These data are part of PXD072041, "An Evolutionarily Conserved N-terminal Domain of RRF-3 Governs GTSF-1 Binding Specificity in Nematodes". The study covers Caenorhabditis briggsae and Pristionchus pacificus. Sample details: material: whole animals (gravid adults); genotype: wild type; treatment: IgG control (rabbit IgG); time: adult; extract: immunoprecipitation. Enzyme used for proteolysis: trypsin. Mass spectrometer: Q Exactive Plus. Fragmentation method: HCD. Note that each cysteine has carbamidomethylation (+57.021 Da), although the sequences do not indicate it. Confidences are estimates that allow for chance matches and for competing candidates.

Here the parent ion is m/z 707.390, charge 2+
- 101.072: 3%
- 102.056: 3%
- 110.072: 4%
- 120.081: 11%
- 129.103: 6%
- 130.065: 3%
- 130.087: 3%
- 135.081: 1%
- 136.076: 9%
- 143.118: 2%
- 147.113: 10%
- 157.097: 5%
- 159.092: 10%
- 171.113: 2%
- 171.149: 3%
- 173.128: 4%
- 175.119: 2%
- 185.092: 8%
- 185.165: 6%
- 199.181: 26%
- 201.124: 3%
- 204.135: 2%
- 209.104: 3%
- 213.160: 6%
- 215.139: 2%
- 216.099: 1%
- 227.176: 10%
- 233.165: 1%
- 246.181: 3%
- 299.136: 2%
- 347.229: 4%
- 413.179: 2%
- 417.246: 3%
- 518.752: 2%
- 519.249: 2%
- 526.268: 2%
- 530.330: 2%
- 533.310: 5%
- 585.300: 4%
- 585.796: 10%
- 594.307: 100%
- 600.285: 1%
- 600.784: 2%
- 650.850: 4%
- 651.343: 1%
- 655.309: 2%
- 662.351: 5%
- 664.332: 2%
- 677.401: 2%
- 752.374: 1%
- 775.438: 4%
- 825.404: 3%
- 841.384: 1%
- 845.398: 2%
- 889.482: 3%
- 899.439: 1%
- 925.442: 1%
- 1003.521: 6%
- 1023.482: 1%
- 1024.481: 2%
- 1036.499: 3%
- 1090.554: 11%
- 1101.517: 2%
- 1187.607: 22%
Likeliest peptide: LLPSNNLEWTVK
Match confidence: 99%
Alternative assignments: none found
Elemental formula: C65H104N16O19 | Share of listed intensity explained: 73% | Backbone bonds with an ion: 11 of 11 | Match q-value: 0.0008 | Protein match: Uncharacterized protein (WBGene00281265, A0A2A6BHI7) | Residues whose order the peaks leave open: none
Fragment assignments: 147.113 is y1; 246.181 is y2; 347.229 is y3; 533.310 is y4; 662.351 is y5; 775.438 is y6; 889.482 is y7; 1003.521 is y8; 1090.554 is y9; 1187.607 is y10; 594.307 is y10²⁺; 650.850 is y11²⁺; 227.176 is b2; 129.103 is y1-H2O; 130.087 is y1-NH3; 585.300 is y10-H2O²⁺; 585.796 is y10-NH3²⁺; 199.181 is a2; 157.097 is internal PS-CO; 173.128 is internal TV-CO; 185.092 is internal PS; 201.124 is internal TV; 299.136 is internal PSN; 413.179 is internal PSNN; 655.309 is internal PSNNLE; 102.056 is imm E; 159.092 is imm W